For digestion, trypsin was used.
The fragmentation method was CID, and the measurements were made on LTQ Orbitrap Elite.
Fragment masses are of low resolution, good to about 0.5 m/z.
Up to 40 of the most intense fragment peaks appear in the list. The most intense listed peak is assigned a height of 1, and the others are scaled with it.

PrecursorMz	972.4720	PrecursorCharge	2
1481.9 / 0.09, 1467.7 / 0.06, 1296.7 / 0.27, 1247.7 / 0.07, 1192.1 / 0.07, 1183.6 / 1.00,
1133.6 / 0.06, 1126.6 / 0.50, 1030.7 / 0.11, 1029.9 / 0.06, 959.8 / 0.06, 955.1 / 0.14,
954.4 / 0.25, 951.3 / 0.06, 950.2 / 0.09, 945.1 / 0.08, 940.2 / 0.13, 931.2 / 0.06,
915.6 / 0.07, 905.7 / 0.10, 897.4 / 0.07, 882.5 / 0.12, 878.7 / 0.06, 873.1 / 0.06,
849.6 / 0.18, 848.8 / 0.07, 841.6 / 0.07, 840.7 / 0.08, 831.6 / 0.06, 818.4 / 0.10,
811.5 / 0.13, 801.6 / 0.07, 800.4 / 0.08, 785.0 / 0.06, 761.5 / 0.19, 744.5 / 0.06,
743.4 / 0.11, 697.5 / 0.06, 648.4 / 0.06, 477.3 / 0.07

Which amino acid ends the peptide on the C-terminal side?
Lysine [K].

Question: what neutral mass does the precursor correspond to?
A neutral mass of 1942.929 Da follows from (m/z − 1.00728) × 2.

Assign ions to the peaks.
477.3 y4, 648.4 b6, 697.5 y6, 743.4 b7-H2O, 761.5 b7, 785.0 y15^2, 800.4 b8-H2O, 811.5 y7, 818.4 b8, 840.7 y16-H2O^2, 849.6 y16^2, 882.5 y8, 897.4 b9-H2O, 915.6 b9, 1126.6 y10, 1133.6 b11, 1183.6 y11, 1247.7 b12, 1296.7 y12, 1467.7 b14, 1481.9 y14

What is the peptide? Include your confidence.
FVESGQLGPFANGYWGSK - 99%